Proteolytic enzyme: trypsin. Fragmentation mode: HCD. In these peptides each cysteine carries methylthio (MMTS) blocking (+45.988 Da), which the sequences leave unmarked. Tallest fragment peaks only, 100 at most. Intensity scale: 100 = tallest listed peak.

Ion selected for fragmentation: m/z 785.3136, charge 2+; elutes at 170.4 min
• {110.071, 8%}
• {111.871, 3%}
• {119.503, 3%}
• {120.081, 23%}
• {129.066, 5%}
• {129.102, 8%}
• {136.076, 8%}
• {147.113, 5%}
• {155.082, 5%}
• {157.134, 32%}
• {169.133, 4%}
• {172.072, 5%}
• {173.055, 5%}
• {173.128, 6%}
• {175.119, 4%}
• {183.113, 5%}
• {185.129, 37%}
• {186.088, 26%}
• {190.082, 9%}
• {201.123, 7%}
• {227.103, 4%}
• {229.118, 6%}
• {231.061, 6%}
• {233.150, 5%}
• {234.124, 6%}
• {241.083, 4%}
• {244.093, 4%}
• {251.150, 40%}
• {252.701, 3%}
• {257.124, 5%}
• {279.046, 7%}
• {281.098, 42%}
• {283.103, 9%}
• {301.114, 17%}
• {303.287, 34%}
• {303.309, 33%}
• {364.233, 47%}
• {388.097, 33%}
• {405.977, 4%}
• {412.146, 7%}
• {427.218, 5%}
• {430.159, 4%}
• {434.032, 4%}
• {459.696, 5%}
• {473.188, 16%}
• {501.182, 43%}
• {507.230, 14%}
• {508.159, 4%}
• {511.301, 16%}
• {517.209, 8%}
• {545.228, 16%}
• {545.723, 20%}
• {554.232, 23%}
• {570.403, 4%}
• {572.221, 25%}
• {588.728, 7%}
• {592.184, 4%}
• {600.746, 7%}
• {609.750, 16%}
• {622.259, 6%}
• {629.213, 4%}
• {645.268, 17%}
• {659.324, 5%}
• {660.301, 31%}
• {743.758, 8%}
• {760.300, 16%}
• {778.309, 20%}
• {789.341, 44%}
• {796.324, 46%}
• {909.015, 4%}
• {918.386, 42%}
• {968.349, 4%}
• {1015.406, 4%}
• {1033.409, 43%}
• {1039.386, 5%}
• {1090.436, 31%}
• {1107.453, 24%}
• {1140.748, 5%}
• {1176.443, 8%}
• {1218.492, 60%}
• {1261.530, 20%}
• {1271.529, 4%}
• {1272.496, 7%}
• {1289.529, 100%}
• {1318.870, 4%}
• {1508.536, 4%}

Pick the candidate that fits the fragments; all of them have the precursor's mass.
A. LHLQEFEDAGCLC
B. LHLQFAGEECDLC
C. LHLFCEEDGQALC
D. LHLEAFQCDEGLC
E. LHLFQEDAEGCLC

Final answer: C, LHLFCEEDGQALC.

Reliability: confident
Peak annotations: 110.071 [imm(H)] | 120.081 [imm(F)] | 157.134 [int(AL-CO)] | 173.055 [int(DG)] | 185.129 [int(AL)] | 186.088 [int(GQ)] | 251.150 [b2] | 257.124 [int(GQA)] | 279.046 [int(CE)] | 281.098 [y2] | 301.114 [int(DGQ)] | 364.233 [b3] | 430.159 [int(EDGQ)] | 459.696 [b7 2+] | 511.301 [b4] | 517.209 [b8 2+] | 545.723 [b9 2+] | 600.746 [b10-H2O 2+] | 609.750 [b10 2+] | 645.268 [b11 2+] | 660.301 [b5] | 789.341 [b6] | 918.386 [b7] | 1015.406 [b8-H2O] | 1033.409 [b8] | 1090.436 [b9] | 1218.492 [b10] | 1261.530 [a11] | 1271.529 [b11-H2O] | 1272.496 [b11-NH3] | 1289.529 [b11]